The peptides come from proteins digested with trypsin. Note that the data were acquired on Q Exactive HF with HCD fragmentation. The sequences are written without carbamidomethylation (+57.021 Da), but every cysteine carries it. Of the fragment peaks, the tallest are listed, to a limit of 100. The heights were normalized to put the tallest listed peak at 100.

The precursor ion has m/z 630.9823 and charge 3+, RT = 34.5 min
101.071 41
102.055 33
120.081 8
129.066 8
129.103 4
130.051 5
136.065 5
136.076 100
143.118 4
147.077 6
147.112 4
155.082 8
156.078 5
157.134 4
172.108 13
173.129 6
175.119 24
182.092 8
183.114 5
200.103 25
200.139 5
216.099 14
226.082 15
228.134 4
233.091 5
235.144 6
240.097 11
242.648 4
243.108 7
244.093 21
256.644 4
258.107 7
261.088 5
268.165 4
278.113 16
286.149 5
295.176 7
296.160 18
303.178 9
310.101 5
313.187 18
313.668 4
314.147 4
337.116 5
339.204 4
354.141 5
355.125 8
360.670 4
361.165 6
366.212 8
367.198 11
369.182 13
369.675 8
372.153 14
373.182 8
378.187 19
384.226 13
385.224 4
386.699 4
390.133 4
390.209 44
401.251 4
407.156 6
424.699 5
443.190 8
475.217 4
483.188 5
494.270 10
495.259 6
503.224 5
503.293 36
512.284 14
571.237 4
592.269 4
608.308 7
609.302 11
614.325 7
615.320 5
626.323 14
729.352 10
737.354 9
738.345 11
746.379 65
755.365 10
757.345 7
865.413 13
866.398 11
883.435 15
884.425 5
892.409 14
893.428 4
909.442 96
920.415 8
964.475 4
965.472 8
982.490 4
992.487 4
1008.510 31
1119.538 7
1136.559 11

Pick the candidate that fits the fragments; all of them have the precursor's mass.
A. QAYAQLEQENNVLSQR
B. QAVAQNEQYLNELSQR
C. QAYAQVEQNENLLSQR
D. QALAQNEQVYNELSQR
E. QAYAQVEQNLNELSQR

D, that is, QALAQNEQVYNELSQR. Matching the b and y ions to the spectrum gives 5 for A, 6 for B, 5 for C, 16 for D and 6 for E.

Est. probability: 99%
Peak identities:
m/z 101.07: a1
m/z 102.06: imm E
m/z 136.08: imm Y
m/z 172.11: a2
m/z 175.12: y1
m/z 182.09: b2-18
m/z 200.10: b2
m/z 200.14: internal-QV-28
m/z 216.10: internal-SQ
m/z 226.08: internal-NE-18
m/z 228.13: internal-QV
m/z 240.10: internal-EQ-18
m/z 243.11: internal-QN
m/z 244.09: internal-NE
m/z 258.11: internal-EQ
m/z 278.11: internal-YN
m/z 286.15: y2-17
m/z 295.18: b3-18
m/z 296.16: b3-17
m/z 303.18: y2
m/z 313.19: b3
m/z 314.15: internal-AQN
m/z 354.14: internal-QNE-18
m/z 366.21: b4-18
m/z 367.20: b4-17
m/z 372.15: internal-QNE
m/z 373.18: y3-17
m/z 384.23: b4
m/z 390.21: y3
m/z 407.16: internal-YNE
m/z 443.19: internal-AQNE
m/z 494.27: b5-18
m/z 495.26: b5-17
m/z 503.29: y4
m/z 512.28: b5
m/z 608.31: b6-18
m/z 609.30: b6-17
m/z 614.33: y5-18
m/z 626.32: b6
m/z 729.35: y6-17
m/z 737.35: b7-18
m/z 738.35: b7-17
m/z 746.38: y6
m/z 755.37: b7
m/z 865.41: b8-18
m/z 866.40: b8-17
m/z 883.44: b8
m/z 892.41: y7-17
m/z 909.44: y7
m/z 964.48: b9-18
m/z 965.47: b9-17
m/z 982.49: b9
m/z 1008.51: y8
m/z 1119.54: y9-17
m/z 1136.56: y9